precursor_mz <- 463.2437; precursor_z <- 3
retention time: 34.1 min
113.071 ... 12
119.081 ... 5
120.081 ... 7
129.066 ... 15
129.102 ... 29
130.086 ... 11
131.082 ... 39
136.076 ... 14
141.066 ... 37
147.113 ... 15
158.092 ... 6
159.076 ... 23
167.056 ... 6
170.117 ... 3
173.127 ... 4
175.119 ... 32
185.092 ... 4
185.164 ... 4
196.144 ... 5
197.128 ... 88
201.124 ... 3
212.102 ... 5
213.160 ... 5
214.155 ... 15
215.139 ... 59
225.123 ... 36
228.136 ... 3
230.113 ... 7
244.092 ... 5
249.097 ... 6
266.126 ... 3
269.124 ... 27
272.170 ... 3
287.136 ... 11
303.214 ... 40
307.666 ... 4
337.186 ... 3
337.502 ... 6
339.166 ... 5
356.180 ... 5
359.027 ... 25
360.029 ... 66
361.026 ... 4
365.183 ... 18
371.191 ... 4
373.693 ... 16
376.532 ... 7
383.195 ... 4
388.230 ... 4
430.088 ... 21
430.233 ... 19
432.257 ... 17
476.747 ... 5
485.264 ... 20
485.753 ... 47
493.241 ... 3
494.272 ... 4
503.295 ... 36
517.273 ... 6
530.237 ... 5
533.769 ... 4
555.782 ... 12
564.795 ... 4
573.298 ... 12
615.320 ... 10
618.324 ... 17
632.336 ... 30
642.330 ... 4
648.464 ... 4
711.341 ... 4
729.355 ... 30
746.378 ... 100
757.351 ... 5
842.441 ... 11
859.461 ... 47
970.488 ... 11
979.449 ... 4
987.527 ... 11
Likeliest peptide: ELGTQINEAEKR, 0.99
Modified residues: none | Chemical formula: C57H98N18O22 | Calculated monoisotopic mass: 1386.7103 Da | Error: -0.7 ppm | Matched intensity: 61% | Bonds covered: 9 of 11 | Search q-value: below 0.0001
Explained peaks:
m/z 131.082: GT-CO internal
m/z 141.066: GT-H2O internal
m/z 158.092: y1-NH3
m/z 159.076: GT internal
m/z 175.119: y1
m/z 212.102: TQ-H2O internal
m/z 215.139: a2
m/z 225.123: b2-H2O
m/z 228.136: IN internal
m/z 230.113: TQ internal
m/z 244.092: NE internal
m/z 269.124: GTQ-H2O internal
m/z 287.136: GTQ internal
m/z 303.214: y2
m/z 307.666: y5-H2O++
m/z 365.183: y6-NH3++
m/z 373.693: y6++
m/z 383.195: b4-H2O
m/z 430.233: y7++
m/z 432.257: y3
m/z 485.264: y8-H2O++
m/z 485.753: y8-NH3++
m/z 503.295: y4
m/z 573.298: y10++
m/z 632.336: y5
m/z 729.355: y6-NH3
m/z 746.378: y6
m/z 842.441: y7-NH3
m/z 859.461: y7
m/z 970.488: y8-NH3
m/z 987.527: y8
Apparently also in the isolation window: QHTYIETENVR, charge 3, m/z 463.90; its peaks: b2 266.126, y3 388.230, y4 517.273, b4 530.237, y5 618.324

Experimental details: Sample source (organism): Solanum lycopersicum. The sample: strain: Micro-Tom; material: stamens from 10 mm floral buds. The peptides come from proteins digested with trypsin. Spectra were acquired on Q Exactive.